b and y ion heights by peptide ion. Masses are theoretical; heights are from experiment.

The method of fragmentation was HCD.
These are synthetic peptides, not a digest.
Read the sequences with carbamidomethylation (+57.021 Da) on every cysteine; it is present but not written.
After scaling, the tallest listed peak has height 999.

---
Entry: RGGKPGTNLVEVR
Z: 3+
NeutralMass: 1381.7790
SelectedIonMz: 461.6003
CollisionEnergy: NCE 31
peak_mz: [175.119, 248.653, 271.151, 274.187, 277.164, 327.688, 384.709, 399.246, 403.230, 441.251, 444.251, 490.785, 492.777, 502.298, 553.320, 555.307, 613.846, 615.382, 654.368, 729.425, 768.411, 830.473, 887.495, 984.547]
int: [274, 52, 38, 999, 62, 178, 118, 342, 410, 302, 36, 139, 153, 924, 97, 346, 51, 445, 62, 353, 60, 67, 101, 80]
assignment: ["y(1)", "b(5)++", "b(3)", "y(2)", "b(6)++", "b(7)++", "b(8)++", "b(4)", "y(3)", "b(9)++", "y(8)++", "b(10)++", "y(9)++", "y(4)", "b(6)", "b(11)++", "y(12)++", "y(5)", "b(7)", "y(6)", "b(8)", "y(7)", "y(8)", "y(9)"]

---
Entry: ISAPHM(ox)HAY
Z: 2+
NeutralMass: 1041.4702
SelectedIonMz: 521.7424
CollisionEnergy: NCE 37
peak_mz: [182.081, 201.123, 253.118, 337.639, 386.166, 390.177, 395.687, 421.684, 431.205, 465.200, 506.272, 537.213, 653.308, 674.271, 771.324, 790.366, 842.361, 929.393]
int: [709, 454, 314, 296, 999, 621, 95, 159, 57, 165, 36, 369, 45, 461, 729, 95, 131, 352]
assignment: ["y(1)", "b(2)", "y(2)", "y(5)++", "y(6)++", "y(3)", "b(7)++", "y(7)++", "b(8)++", "y(8)++", "b(5)", "y(4)", "b(6)", "y(5)", "y(6)", "b(7)", "y(7)", "y(8)"]

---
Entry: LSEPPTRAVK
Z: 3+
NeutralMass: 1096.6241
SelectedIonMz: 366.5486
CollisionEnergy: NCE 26
peak_mz: [147.113, 201.123, 246.181, 317.218, 336.214, 384.740, 449.261, 473.319, 492.777, 574.367, 671.420, 768.473]
int: [49, 40, 8, 6, 92, 999, 8, 6, 92, 23, 294, 243]
assignment: ["y(1)", "b(2)", "y(2)", "y(3)", "y(6)++", "y(7)++", "y(8)++", "y(4)", "y(9)++", "y(5)", "y(6)", "y(7)"]

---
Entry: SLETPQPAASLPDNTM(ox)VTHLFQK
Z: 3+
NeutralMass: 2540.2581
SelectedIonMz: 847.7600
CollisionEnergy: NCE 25
peak_mz: [147.113, 201.123, 275.171, 330.166, 422.240, 431.214, 436.753, 528.266, 535.324, 560.795, 617.816, 656.325, 672.383, 723.856, 753.378, 773.430, 780.398, 823.914, 824.415, 859.433, 872.499, 894.951, 895.452, 943.477, 1007.507, 1019.534, 1056.033, 1095.568, 1106.557, 1120.582, 1171.078, 1234.625, 1349.652, 1446.705, 1646.821, 1717.858, 1885.948]
int: [18, 390, 22, 310, 92, 436, 5, 23, 21, 6, 30, 90, 25, 151, 7, 34, 43, 75, 79, 62, 14, 28, 46, 999, 49, 9, 874, 7, 110, 11, 68, 21, 7, 137, 7, 6, 10]
assignment: ["y(1)", "b(2)", "y(2)", "b(3)", "y(3)", "b(4)", "y(7)++", "b(5)", "y(4)", "y(9)++", "y(10)++", "b(6)", "y(5)", "y(12)++", "b(7)", "y(6)", "y(13)++", "y(14)++", "b(8)", "y(15)++", "y(7)", "y(16)++", "b(9)", "y(17)++", "y(18)++", "y(8)", "y(19)++", "b(11)", "y(20)++", "y(9)", "y(21)++", "y(10)", "y(11)", "y(12)", "y(14)", "y(15)", "y(17)"]

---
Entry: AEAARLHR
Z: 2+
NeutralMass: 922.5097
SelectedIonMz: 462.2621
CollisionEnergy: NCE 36
peak_mz: [175.119, 201.087, 272.124, 312.178, 326.704, 343.161, 362.222, 425.262, 426.744, 499.262, 612.346, 723.437, 749.405]
int: [999, 416, 154, 124, 28, 24, 343, 188, 56, 236, 71, 18, 304]
assignment: ["y(1)", "b(2)", "b(3)", "y(2)", "y(5)++", "b(4)", "y(6)++", "y(3)", "y(7)++", "b(5)", "b(6)", "y(6)", "b(7)"]

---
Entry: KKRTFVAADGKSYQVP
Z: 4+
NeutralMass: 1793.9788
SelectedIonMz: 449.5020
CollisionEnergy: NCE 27
peak_mz: [116.071, 129.102, 215.139, 380.745, 416.264, 451.782, 484.937, 509.296, 527.623, 537.806, 560.646, 601.854, 726.902, 760.483, 790.931]
int: [999, 126, 47, 122, 167, 174, 120, 128, 111, 91, 90, 73, 44, 42, 242]
assignment: ["y(1)", "b(2)++", "y(2)", "b(6)++", "b(7)++", "b(8)++", "b(13)+++", "b(9)++", "b(14)+++", "b(10)++", "b(15)+++", "b(11)++", "b(13)++", "b(6)", "b(14)++"]

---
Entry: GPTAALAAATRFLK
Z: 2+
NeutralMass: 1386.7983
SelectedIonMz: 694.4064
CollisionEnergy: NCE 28
peak_mz: [147.113, 155.081, 256.129, 260.197, 327.166, 398.203, 407.265, 439.266, 491.277, 495.808, 511.287, 531.327, 563.366, 564.812, 566.846, 582.325, 617.369, 621.354, 653.362, 664.414, 665.896, 724.399, 735.451, 806.488, 877.525, 981.548, 990.609, 1061.647, 1128.616, 1132.684, 1233.731, 1241.700]
int: [283, 75, 148, 111, 171, 329, 85, 25, 167, 39, 333, 66, 74, 110, 185, 252, 50, 84, 141, 204, 75, 82, 373, 692, 999, 88, 575, 325, 146, 93, 83, 202]
assignment: ["y(1)", "b(2)", "b(3)", "y(2)", "b(4)", "b(5)", "y(3)", "y(8)++", "b(11)++", "y(9)++", "b(6)", "y(10)++", "y(4)", "b(12)++", "y(11)++", "b(7)", "y(12)++", "b(13)++", "b(8)", "y(5)", "y(13)++", "b(9)", "y(6)", "y(7)", "y(8)", "b(11)", "y(9)", "y(10)", "b(12)", "y(11)", "y(12)", "b(13)"]

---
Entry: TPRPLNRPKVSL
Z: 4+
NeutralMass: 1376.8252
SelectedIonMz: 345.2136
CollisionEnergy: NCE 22
peak_mz: [132.102, 178.108, 199.108, 219.134, 279.168, 318.202, 341.882, 355.209, 387.240, 393.916, 407.251, 416.251, 418.248, 426.266, 463.793, 512.319, 530.822, 543.350, 565.346, 580.357]
int: [17, 4, 1, 15, 1, 1, 6, 2, 5, 33, 20, 18, 2, 999, 5, 16, 9, 2, 5, 3]
assignment: ["y(1)", "b(3)++", "b(2)", "y(2)", "b(7)+++", "y(3)", "y(9)+++", "b(3)", "b(10)+++", "y(10)+++", "y(7)++", "b(11)+++", "b(7)++", "y(11)+++", "y(8)++", "y(9)++", "b(9)++", "y(5)", "b(5)", "b(10)++"]

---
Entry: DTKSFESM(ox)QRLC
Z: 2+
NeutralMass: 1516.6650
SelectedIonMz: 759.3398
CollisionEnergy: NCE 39
peak_mz: [179.048, 217.082, 292.133, 345.177, 432.209, 448.234, 576.292, 579.277, 651.302, 708.320, 723.328, 795.352, 810.360, 939.402, 1086.471, 1173.503]
int: [929, 519, 340, 354, 999, 573, 893, 132, 145, 84, 206, 232, 737, 503, 470, 675]
assignment: ["y(1)", "b(2)", "y(2)", "b(3)", "b(4)", "y(3)", "y(4)", "b(5)", "y(10)++", "b(6)", "y(5)", "b(7)", "y(6)", "y(7)", "y(8)", "y(9)"]

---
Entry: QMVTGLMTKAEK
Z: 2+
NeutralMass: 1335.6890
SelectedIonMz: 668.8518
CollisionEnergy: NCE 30
peak_mz: [147.113, 260.106, 347.193, 359.175, 475.287, 489.768, 539.302, 576.335, 707.376, 820.460, 877.481, 978.529, 1061.548, 1077.597]
int: [431, 538, 93, 278, 72, 115, 225, 181, 320, 112, 727, 999, 449, 664]
assignment: ["y(1)", "b(2)", "y(3)", "b(3)", "y(4)", "y(9)++", "y(10)++", "y(5)", "y(6)", "y(7)", "y(8)", "y(9)", "b(10)", "y(10)"]

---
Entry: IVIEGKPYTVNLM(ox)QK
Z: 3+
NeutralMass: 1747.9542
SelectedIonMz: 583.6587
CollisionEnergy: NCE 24
peak_mz: [147.113, 213.160, 275.171, 325.171, 326.244, 374.705, 422.207, 425.229, 455.286, 501.287, 535.291, 550.821, 555.287, 607.843, 619.334, 640.403, 647.845, 649.334, 664.385, 712.366, 737.902, 748.402, 768.908, 818.442, 849.450, 900.519, 1001.567, 1012.513, 1100.635, 1109.566, 1214.678, 1294.682]
int: [5, 300, 8, 4, 19, 4, 12, 2, 9, 2, 12, 1, 34, 2, 13, 1, 149, 53, 1, 201, 13, 18, 999, 121, 11, 2, 6, 4, 1, 119, 1, 3]
assignment: ["y(1)", "b(2)", "y(2)", "y(5)++", "b(3)", "y(6)++", "y(3)", "y(7)++", "b(4)", "b(9)++", "y(4)", "b(10)++", "y(9)++", "b(11)++", "y(10)++", "b(6)", "y(11)++", "y(5)", "b(12)++", "y(12)++", "b(13)++", "y(6)", "y(13)++", "y(14)++", "y(7)", "b(8)", "b(9)", "y(8)", "b(10)", "y(9)", "b(11)", "y(11)"]

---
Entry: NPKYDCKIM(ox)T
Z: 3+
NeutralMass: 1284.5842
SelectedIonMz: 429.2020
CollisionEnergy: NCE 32
peak_mz: [120.066, 212.103, 267.101, 380.185, 503.261, 508.280, 537.752, 586.278, 618.288, 668.311, 783.338, 946.401]
int: [999, 52, 344, 104, 365, 329, 208, 312, 234, 190, 182, 324]
assignment: ["y(1)", "b(2)", "y(2)", "y(3)", "b(4)", "y(4)", "y(8)++", "y(9)++", "b(5)", "y(5)", "y(6)", "y(7)"]

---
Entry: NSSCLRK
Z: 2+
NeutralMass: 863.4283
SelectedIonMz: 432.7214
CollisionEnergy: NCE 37
peak_mz: [147.113, 202.082, 288.668, 289.114, 303.214, 332.184, 375.700, 416.298, 576.329, 663.361, 718.330, 750.393]
int: [116, 262, 147, 8, 161, 268, 235, 319, 615, 999, 10, 532]
assignment: ["y(1)", "b(2)", "y(4)++", "b(3)", "y(2)", "y(5)++", "y(6)++", "y(3)", "y(4)", "y(5)", "b(6)", "y(6)"]